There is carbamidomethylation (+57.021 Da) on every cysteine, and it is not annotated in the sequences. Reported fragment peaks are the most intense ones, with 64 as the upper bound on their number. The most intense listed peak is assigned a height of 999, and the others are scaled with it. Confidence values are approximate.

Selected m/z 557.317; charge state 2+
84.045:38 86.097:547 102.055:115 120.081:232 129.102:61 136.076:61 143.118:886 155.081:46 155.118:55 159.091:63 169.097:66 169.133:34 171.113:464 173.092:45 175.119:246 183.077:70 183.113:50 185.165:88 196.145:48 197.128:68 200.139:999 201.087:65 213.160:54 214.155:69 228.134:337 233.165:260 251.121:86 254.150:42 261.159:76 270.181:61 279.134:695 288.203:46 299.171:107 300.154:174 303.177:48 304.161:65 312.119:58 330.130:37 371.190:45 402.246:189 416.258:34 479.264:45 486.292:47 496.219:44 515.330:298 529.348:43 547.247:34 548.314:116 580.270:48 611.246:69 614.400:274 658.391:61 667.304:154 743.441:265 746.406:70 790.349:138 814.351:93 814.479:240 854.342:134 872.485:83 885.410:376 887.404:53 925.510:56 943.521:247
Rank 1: GIEAEVINLR (prob. 99%)
Theoretical neutral mass: 1112.6190 Da; Backbone bonds with an ion: 8 of 9; Source protein: Pyruvate dehydrogenase E1 component subunit beta (PSYICH_LOCUS291, A0A9P0CI83); Residues: 260-269; Observed mass: 1112.619 Da; Order not fixed by the main ion series: G1-I2
Fragment annotation:
m/z 200.139: internal IN-28
m/z 143.118: a2
m/z 86.097: imm. L/I
m/z 171.113: b2
m/z 228.134: internal IN
m/z 515.330: y4
m/z 614.400: y5
m/z 743.441: y6
m/z 943.521: y8
m/z 175.119: y1
m/z 814.479: y7
m/z 402.246: y3
m/z 300.154: b3
m/z 548.314: parent-18^2
m/z 102.055: imm. E
m/z 185.165: internal VI-28
m/z 183.077: internal EA-18
m/z 201.087: internal EA
m/z 312.119: internal EAE-18
m/z 925.510: y8-18
m/z 213.160: internal VI
m/z 288.203: y2
m/z 371.190: b4
m/z 173.092: internal EA-28
m/z 84.045: imm. E-18
m/z 330.130: internal EAE

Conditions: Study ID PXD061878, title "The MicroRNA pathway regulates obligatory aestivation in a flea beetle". The sample analysed here came from Psylliodes chrysocephalus. Recorded for this sample: material: whole body, adult females (pool of 4). Proteins were subjected to digestion with trypsin. Note that the data were acquired on Q Exactive with HCD fragmentation.